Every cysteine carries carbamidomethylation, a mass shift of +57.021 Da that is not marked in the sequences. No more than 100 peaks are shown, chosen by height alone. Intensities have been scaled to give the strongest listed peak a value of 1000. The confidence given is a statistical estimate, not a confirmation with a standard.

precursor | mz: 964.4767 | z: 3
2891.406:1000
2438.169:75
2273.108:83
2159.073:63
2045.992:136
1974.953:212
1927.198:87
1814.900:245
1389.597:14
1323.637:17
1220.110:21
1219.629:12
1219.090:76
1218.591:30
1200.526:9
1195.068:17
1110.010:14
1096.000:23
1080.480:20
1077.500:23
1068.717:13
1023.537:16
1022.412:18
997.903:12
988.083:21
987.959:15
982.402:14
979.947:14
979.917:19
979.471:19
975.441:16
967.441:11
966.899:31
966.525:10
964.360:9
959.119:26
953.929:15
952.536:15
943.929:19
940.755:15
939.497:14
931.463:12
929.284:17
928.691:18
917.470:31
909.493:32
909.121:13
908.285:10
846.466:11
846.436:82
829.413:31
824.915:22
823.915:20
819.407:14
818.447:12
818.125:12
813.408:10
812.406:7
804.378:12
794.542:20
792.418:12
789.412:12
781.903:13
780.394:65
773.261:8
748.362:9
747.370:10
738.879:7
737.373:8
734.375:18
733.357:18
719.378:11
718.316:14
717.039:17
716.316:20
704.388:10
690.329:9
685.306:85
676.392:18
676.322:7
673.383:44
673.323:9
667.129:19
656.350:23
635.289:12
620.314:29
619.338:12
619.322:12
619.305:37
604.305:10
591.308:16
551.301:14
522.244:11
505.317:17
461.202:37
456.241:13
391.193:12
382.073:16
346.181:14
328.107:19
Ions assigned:
m/z 2891.406: prec
m/z 1814.900: y16
m/z 1974.953: y17
m/z 2045.992: y18
m/z 2273.108: y20
m/z 846.436: b7
m/z 1219.090: y21(2+) 13C
m/z 780.394: y13(2+)
m/z 2159.073: y19
m/z 673.383: y6
m/z 619.305: b5
m/z 829.413: b7-NH3
m/z 917.470: b8
m/z 1218.591: y21(2+)
m/z 620.314: b5 13C
m/z 656.350: y6-NH3
m/z 1077.500: b9
m/z 823.915: y14(2+)
m/z 716.316: b6-NH3
m/z 979.471: y17-NH3(2+)
m/z 733.357: b6
m/z 591.308: a5
m/z 987.959: y17(2+)
m/z 1110.010: b19(2+)
m/z 456.241: b4
m/z 673.323: y11-H2O(2+)
ID: VDQIYNLACPASPVHYQFDPVQTTK
Estimated probability: 90%
Chemical formula: C130H195N33O40S
Theoretical neutral mass: 2890.3960 Da
Share of listed intensity explained: 64%
From protein: dTDP-glucose 4,6-dehydratase (CCNA_01204, A0A0H3C7D3)
Residues: 68-92
Neutral mass: 2890.408 Da
Peptide ends: one end was not made by the enzyme
Stretches of unproven order: V1-I4, P10-A11, P13-D19, P20-K25

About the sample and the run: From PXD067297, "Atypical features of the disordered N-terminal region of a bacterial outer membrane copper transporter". Species: Caulobacter vibrioides NA1000. Caulobacter vibrioides strains with mutated or truncated PcoB (outer membrane copper transporter) and PcoA were compared by proteomics of periplasmic/outer membrane fractions. The study asks how the PcoB N-terminal domain affects PcoA and PcoB abundance and stability. Experimental condition: strain: NA1000; medium: PYE. Digest: trypsin. Instrument of acquisition: timsTOF Pro.